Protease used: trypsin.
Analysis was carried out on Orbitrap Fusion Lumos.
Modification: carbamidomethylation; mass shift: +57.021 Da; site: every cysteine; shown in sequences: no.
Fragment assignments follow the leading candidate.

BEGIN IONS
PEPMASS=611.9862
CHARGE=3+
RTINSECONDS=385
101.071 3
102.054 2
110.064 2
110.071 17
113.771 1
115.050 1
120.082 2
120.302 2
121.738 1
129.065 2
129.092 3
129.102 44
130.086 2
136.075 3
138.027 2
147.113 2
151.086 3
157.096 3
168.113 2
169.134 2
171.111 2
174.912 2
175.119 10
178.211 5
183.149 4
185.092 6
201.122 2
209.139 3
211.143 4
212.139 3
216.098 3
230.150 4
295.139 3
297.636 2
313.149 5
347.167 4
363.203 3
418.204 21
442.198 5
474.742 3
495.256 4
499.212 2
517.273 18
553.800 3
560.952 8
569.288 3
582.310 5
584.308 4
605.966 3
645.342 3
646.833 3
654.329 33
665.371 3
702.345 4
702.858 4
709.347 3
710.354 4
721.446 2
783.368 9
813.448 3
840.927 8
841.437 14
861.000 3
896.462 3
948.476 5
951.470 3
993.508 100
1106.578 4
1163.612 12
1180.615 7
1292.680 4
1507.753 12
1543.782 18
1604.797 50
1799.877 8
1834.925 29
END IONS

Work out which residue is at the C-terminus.
Arginine, i.e. R.

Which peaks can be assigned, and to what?
m/z 101.071: Imm-Q
m/z 102.054: Imm-E
m/z 110.071: Imm-H
m/z 129.065: internal AG
m/z 157.096: internal PS-CO
m/z 171.111: internal GL
m/z 175.119: y1
m/z 183.149: internal LP-CO
m/z 185.092: internal PS
m/z 211.143: internal LP
m/z 212.139: b2-H2O
m/z 216.098: internal SQ
m/z 230.150: b2
m/z 295.139: internal PSQ-H2O
m/z 313.149: internal PSQ
m/z 347.167: y3
m/z 418.204: y4
m/z 499.212: internal PSQEG
m/z 517.273: y5
m/z 553.800: y10^2
m/z 569.288: y16^3
m/z 582.310: y11^2
m/z 646.833: y12^2
m/z 654.329: y6
m/z 702.345: y13-NH3^2
m/z 710.354: b7-H2O
m/z 783.368: y7
m/z 813.448: a8
m/z 841.437: b8
m/z 896.462: y8
m/z 993.508: y9
m/z 1106.578: y10
m/z 1163.612: y11
m/z 1180.615: b11
m/z 1507.753: y14
m/z 1604.797: y15

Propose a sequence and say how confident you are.
KTPSQEGLPLEHVAGDR
Conf.: 0.99